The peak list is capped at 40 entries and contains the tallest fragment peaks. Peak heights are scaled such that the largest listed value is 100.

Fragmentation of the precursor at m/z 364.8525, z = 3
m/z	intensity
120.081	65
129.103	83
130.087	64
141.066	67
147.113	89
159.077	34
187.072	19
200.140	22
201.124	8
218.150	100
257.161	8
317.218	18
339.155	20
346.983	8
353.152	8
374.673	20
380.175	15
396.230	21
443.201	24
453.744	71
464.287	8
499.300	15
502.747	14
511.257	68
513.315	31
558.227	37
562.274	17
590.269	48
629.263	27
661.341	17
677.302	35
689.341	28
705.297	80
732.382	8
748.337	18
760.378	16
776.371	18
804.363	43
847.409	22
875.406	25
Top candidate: ADDRGNFVAK (confidence 99%)
Formula: C46H73N15O16
Monoisotopic mass: 1091.5360 Da
Mass error: -0.3 ppm
Intensity explained: 58%
Protein: Uncharacterized protein (THSYN_18790, A0A2K8UI80)
Position in protein: 76-85
Organism: Candidatus Thiodictyon
Measured neutral mass: 1091.536 Da
Residues the ladder does not order: R4-N6
Fragment matches: {"F immonium": 120.081, "y1-18": 129.103, "y1-17": 130.087, "y1": 147.113, "a2": 159.077, "b2": 187.072, "y2-18": 200.140, "y2-17": 201.124, "y2": 218.150, "y3": 317.218, "y7^2": 396.230, "DRGN internal": 443.201, "y8^2": 453.744, "y4": 464.287, "y9-17^2": 502.747, "y9^2": 511.257, "b6": 629.263, "a8": 847.409, "b8": 875.406}

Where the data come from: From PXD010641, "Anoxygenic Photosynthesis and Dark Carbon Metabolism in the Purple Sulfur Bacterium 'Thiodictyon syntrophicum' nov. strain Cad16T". Sample source (organism): Candidatus Thiodictyon syntrophicum str. Cad16. Digestion was done with trypsin. Note that the data were acquired on Q Exactive with HCD fragmentation.